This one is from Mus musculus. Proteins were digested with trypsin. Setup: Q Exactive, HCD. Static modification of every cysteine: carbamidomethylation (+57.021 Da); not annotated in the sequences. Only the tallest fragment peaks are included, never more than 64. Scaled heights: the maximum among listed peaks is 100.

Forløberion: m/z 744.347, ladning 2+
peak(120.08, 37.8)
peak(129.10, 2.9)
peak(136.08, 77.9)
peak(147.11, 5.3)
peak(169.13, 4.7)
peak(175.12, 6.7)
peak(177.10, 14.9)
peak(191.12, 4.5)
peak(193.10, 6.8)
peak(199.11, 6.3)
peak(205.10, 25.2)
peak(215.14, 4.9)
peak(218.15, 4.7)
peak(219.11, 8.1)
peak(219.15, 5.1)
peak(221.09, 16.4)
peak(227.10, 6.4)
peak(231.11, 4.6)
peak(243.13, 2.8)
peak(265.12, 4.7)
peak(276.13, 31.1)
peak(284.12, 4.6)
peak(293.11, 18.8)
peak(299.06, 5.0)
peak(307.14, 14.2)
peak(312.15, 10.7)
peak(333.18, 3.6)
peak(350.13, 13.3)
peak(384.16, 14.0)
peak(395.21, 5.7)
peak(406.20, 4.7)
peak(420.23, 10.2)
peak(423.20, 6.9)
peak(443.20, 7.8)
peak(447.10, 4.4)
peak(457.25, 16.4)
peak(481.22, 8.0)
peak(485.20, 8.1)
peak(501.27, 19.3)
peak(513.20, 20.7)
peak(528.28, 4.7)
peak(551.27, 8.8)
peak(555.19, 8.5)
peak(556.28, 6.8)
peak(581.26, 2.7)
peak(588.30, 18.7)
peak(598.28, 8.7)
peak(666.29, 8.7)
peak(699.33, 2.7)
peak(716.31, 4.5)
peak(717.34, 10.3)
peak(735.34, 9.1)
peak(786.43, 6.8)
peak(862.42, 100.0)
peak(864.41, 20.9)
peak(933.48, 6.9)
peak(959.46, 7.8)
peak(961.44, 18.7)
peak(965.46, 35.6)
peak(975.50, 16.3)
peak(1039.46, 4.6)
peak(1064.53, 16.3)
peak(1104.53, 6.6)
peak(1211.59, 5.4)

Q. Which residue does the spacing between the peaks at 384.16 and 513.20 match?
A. Between the peaks lies a gap of 129.04, matching glutamate (E), for which the residue mass is 129.04.

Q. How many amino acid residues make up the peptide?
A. 12 amino acid residues.

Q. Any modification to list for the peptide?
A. No modification to report.

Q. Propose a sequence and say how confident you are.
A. {"YGYEIPVDMLCK": "90%"}

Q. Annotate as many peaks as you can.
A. 147.11 (y1); 307.14 (y2); 420.23 (y3); 551.27 (y4); 666.29 (y5); 862.42 (y7); 975.50 (y8); 1104.53 (y9); 221.09 (b2); 384.16 (b3); 513.20 (b4); 129.10 (y1-H2O); 423.20 (y7-NH3++); 193.10 (a2); 485.20 (a4); 735.34 (precursor-H2O++); 312.15 (int PVD); 350.13 (int GYE); 406.20 (int YEI); 443.20 (int PVDM); 556.28 (int PVDML); 716.31 (int PVDMLC); 136.08 (Y immonium)

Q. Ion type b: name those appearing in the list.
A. b2, b3 and b4.

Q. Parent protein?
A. Proteasome subunit alpha type-6 (Psma6, Q9QUM9), residues 105 to 116.

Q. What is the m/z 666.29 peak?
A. Ion: y5. m/z: 666.29. Corresponds to the last 5 residues (DMLCK), charge 1+.

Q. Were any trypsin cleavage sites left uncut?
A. No.